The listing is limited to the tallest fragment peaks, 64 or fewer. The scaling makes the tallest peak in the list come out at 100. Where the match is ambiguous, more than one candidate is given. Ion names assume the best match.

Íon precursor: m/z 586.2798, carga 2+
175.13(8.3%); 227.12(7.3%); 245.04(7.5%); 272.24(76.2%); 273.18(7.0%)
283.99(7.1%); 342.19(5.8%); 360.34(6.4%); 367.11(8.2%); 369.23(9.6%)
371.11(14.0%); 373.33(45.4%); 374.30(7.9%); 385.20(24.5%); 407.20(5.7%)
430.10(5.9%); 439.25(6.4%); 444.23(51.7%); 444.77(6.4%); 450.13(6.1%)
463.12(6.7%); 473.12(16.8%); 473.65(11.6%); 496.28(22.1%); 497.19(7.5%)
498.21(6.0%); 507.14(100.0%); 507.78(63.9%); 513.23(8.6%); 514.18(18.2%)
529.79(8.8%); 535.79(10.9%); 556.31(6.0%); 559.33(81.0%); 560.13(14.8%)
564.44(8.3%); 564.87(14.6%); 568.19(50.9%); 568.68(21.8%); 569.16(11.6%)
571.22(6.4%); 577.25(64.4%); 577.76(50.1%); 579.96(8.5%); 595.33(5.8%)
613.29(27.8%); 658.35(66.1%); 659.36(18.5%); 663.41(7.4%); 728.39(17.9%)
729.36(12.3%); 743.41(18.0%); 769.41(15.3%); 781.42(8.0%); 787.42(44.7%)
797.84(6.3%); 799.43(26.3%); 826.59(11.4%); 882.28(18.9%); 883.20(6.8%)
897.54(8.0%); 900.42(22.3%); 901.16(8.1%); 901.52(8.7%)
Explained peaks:
175.13  y1
272.24  y2
373.33  y3
444.23  y4
559.33  y5
658.35  y6
787.42  y7
507.14  y9 2+
535.79  y10 2+
385.20  b4
514.18  b5
613.29  b6
728.39  b7
799.43  b8
900.42  b9
769.41  y7-H2O
367.11  b4-H2O
496.28  b5-H2O
595.33  b6-H2O
781.42  b8-H2O
577.25  prec-H2O 2+
374.30  y3 M+1
497.19  b5-H2O M+1
659.36  y6 M+1
ID: TGPEEVDATPR
Est. probability: 99%
Formula: C48H78N14O20; Intensity explained: 60%; Cleavages seen: 9 of 10; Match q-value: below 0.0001; Protein: Palmitoyltransferase (AB1Y20_018432, A0AB34JS77); Position in protein: 14-24

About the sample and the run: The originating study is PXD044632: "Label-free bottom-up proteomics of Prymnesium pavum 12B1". The sample was prepared from Prymnesium parvum. Recorded for this sample: strain: 12B1; material: lyophilized cell pellet; extract: tryptic peptides (urea/SDS lysate). Protein digestion was performed with trypsin. Acquired on Orbitrap Fusion with CID. Low-resolution MS/MS; allow 0.5 m/z on fragment masses.